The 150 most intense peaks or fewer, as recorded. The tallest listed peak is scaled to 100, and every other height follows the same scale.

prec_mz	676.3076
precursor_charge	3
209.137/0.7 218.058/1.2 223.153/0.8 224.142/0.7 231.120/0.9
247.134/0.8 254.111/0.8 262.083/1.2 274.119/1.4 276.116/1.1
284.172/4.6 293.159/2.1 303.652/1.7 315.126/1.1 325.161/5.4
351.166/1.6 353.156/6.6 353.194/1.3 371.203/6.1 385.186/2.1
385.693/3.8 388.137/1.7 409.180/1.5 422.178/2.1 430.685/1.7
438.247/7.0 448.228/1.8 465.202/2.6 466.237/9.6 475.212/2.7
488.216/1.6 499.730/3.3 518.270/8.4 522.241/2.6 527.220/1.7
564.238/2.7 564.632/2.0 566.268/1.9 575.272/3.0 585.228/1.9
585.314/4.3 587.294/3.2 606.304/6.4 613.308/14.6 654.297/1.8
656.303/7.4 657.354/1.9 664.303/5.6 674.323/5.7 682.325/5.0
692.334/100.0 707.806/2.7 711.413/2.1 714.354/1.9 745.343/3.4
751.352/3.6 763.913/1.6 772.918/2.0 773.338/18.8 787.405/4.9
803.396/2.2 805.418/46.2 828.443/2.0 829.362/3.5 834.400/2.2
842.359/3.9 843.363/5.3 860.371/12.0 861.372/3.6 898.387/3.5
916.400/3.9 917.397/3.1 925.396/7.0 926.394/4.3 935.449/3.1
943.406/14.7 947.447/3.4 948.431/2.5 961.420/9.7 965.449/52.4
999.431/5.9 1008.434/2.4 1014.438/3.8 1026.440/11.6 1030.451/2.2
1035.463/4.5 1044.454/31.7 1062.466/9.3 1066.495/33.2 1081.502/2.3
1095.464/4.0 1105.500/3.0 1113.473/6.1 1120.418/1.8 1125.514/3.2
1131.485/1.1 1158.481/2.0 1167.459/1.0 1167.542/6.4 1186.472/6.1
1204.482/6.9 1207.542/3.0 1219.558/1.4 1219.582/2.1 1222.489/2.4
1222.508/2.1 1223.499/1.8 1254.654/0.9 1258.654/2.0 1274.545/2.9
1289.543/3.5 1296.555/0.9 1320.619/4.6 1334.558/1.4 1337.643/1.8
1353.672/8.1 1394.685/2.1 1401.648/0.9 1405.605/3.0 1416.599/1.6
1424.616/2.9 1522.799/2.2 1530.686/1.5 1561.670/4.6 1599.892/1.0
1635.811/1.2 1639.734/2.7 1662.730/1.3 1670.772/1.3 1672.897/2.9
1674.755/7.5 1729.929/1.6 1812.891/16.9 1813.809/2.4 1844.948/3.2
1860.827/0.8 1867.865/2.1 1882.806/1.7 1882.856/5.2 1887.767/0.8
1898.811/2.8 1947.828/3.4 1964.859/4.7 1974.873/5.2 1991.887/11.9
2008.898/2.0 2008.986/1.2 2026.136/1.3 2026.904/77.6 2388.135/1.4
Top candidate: GSAHLFC(cam)STTC(cam)LSSFSHK
Conf.: high, 99%
PTMs: carbamidomethylation on C7 and carbamidomethylation on C11 | Calculated mass: 2025.9037 Da | Error: -1.3 ppm | Bond coverage: 13 of 17 | Measured neutral mass: 2025.901 Da
Annotation: TC(cam) internal at 262.08; y2 at 284.17; a4 at 325.16; b4 at 353.16; y3-H2O at 353.19; y3 at 371.20; b8^2 at 430.69; a5 at 438.25; b5-H2O at 448.23; b5 at 466.24; y4 at 518.27; y10-H2O^2 at 575.27; a6 at 585.31; y5-H2O at 587.29; b6 at 613.31; y6-H2O at 674.32; y6 at 692.33; y12^2 at 707.81; a7 at 745.34; b7 at 773.34; y7-H2O at 787.41; y7 at 805.42; y14-NH3^2 at 829.36; b8-H2O at 842.36; b8 at 860.37; b8 13C at 861.37; b9-H2O at 943.41; y8-H2O at 947.45; y8-NH3 at 948.43; b9 at 961.42; y8 at 965.45; b10-H2O at 1044.45; b10 at 1062.47; y9 at 1066.50; y10 at 1167.54; b11-H2O at 1204.48; b11 at 1222.49; b11 13C at 1223.50; y13 at 1561.67; y14 at 1674.76; y16 at 1882.86; prec at 2026.90

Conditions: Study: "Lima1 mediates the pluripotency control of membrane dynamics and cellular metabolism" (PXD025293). The analysed material came from Mus musculus. Conditions of this sample: treatment: proximity-dependent biotinylation of Lima1 interactors; extract: anti-biotin antibody enrichment of biotinylated peptides. Proteolysis was carried out with trypsin. MS instrument: timsTOF Pro. Where isotope peaks gave a fragment's charge, it was converted to its singly charged m/z.